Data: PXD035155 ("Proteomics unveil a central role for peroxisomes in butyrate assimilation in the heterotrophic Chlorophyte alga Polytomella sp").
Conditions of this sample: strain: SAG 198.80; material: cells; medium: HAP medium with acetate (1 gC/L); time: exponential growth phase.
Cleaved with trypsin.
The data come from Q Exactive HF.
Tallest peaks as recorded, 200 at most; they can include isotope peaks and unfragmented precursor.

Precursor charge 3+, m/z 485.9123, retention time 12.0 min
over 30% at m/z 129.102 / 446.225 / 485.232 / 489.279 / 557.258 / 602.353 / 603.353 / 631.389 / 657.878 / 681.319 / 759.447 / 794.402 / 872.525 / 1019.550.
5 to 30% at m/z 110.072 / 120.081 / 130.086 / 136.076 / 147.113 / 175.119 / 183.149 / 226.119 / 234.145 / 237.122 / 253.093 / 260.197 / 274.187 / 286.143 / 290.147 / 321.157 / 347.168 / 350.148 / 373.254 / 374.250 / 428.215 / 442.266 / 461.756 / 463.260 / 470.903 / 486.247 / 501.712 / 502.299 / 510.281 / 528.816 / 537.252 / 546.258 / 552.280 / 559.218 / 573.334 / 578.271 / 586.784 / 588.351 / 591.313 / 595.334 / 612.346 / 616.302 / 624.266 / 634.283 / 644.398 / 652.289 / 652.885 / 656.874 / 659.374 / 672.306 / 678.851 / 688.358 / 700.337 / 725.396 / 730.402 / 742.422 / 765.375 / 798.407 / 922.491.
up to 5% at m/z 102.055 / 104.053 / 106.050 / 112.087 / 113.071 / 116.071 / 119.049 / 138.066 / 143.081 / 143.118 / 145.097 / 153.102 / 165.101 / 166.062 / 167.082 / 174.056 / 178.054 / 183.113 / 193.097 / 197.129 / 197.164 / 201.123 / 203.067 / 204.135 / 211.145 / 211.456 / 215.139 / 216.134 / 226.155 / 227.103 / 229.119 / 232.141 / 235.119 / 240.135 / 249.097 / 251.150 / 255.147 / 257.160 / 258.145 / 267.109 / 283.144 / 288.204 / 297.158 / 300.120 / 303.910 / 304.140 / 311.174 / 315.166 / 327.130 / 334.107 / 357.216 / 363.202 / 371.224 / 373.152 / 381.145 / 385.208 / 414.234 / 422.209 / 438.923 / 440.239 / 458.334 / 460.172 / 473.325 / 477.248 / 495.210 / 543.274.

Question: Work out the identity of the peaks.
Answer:
y6: 794.402
y5: 681.319
y8: 1019.550
y4: 552.280
y1: 175.119
y8++: 510.281
y7: 922.491
Imm-Y: 136.076
Imm-H: 110.072
PHD internal: 350.148
y7++: 461.756
y2-NH3: 321.157
b3-H2O: 304.140
Imm-E: 102.055
b2-H2O: 167.082
Imm-R-NH3: 112.087

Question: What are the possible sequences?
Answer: SPHDPKLEDVYR [99%]

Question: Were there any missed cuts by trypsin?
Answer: Missed after K6; count 1.

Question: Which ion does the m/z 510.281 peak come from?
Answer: Assignment for m/z 510.281: y8++, i.e. the last 8 residues (PKLEDVYR), charge 2+.

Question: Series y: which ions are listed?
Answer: y1, y4, y5, y6, y7 and y8.